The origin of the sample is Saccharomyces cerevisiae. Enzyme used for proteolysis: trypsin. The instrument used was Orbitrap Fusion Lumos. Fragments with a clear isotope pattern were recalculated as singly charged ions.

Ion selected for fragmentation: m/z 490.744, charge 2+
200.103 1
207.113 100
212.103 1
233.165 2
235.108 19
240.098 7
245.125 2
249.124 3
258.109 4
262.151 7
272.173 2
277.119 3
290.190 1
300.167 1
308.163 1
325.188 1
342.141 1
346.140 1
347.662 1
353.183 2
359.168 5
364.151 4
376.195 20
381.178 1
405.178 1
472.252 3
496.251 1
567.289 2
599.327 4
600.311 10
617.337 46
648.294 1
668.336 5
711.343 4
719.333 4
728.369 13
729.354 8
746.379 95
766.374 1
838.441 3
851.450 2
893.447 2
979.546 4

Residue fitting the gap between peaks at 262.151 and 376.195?
gap=114.044; residue=asparagine (N); residue mass=114.043

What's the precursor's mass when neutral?
979.473 Da, found by subtracting 1.00728 from the m/z and multiplying the difference by 2.

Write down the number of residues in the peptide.
The peptide has 8 residues.

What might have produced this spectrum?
{"SFEQLNSR": 0.99}

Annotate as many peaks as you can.
ion	m/z
a2	207.113
y6	746.379
y5	617.337
y3	376.195
b2	235.108
y6-H2O	728.369
y5-NH3	600.311
y6-NH3	729.354
internal-EQ-H2O	240.098
y2	262.151
y3-NH3	359.168
b3	364.151
b6	719.333
internal-EQ	258.109
y5-H2O	599.327
internal-FE-CO	249.124
internal-FE	277.119
y4-NH3	472.252
y7	893.447
y2-NH3	245.125
internal-FEQ	405.178
y5-H2O²⁺	300.167
b3-H2O	346.140

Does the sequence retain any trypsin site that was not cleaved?
Zero.

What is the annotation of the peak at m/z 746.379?
The ion observed at m/z 746.379 is y6. It represents the last 6 residues (EQLNSR), charge 1+.

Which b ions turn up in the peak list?
b2, b3 and b6.